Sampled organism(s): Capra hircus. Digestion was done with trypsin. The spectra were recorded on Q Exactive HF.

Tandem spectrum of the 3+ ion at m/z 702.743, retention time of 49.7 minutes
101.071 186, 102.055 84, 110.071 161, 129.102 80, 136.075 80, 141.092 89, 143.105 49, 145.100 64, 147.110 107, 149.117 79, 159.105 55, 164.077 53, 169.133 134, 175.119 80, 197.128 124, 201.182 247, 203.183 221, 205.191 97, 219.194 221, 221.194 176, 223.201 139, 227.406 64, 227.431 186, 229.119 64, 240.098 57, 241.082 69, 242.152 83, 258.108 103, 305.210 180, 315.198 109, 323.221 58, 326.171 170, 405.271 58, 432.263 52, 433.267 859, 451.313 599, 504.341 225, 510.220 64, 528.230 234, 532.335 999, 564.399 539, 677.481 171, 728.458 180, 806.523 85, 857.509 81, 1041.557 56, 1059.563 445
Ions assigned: 451.313 is y1, 564.399 is y2, 677.481 is y3, 806.523 is y4, 433.267 is b1, 532.335 is b2, 728.458 is b4, 857.509 is b5, 1059.563 is b7, 1041.557 is b7-H2O, 405.271 is a1, 504.341 is a2, 169.133 is internal-VP-CO, 197.128 is internal-VP, 240.098 is internal-QE-H2O, 258.108 is internal-QE, 326.171 is internal-PVE, 528.230 is internal-PVESD, 101.071 is Q immonium, 102.055 is E immonium, 305.210 is tag ion
Peptide call: [iTRAQ8plex]-QVPVESDLQEIIK[iTRAQ8plex]
Confidence: 0.99
Other possibilities: none
Mods: an iTRAQ 8-plex tag on the N-terminus and an iTRAQ 8-plex tag on K13
Chemical formula: C80[13C]14H160N22[15N]2O29
Calculated monoisotopic mass: 2105.2193 Da
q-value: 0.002
Measured neutral mass: 2105.207 Da